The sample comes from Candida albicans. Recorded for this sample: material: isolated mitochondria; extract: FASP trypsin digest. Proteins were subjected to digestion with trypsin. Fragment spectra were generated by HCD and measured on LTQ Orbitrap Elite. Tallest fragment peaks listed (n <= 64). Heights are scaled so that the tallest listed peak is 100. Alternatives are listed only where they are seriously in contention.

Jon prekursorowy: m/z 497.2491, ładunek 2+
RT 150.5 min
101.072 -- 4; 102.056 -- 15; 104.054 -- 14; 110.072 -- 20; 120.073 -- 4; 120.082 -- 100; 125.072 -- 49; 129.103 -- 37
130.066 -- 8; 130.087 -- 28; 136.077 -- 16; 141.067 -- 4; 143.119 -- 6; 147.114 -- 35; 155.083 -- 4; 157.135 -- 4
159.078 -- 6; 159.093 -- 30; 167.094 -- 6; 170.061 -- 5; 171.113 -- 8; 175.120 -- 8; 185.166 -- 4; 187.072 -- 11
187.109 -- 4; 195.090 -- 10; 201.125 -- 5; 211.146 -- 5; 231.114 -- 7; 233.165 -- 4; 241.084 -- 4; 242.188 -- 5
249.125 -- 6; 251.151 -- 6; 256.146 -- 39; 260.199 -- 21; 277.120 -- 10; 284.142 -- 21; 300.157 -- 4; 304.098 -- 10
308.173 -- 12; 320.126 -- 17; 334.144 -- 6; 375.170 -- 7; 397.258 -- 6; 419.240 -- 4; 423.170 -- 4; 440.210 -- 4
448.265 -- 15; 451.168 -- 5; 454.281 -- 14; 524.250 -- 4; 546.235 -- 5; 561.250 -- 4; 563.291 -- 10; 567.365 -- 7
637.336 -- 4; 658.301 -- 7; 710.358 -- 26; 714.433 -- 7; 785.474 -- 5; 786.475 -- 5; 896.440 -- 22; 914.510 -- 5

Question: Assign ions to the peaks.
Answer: Imm-M 104.054 | Imm-F 120.082 | y1-H2O 129.103 | y1-NH3 130.087 | y1 147.114 | Imm-W 159.093 | y2-H2O 242.188 | a2 256.146 | y2 260.199 | b2 284.142 | int(DGM) 304.098 | int(FDG) 320.126 | y7-NH3^2 440.210 | y4 448.265 | int(FDGM) 451.168 | b4 546.235 | y5 563.291 | y6 710.358 | y7 896.440

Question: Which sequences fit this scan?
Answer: PWFDGMLK (0.99)

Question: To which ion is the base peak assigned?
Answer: The ion observed at m/z 120.082 is Imm-F. It represents the immonium ion of phenylalanine.

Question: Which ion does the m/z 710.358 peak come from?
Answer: The peak at m/z 710.358 is y6: the last 6 residues (FDGMLK), charge 1+.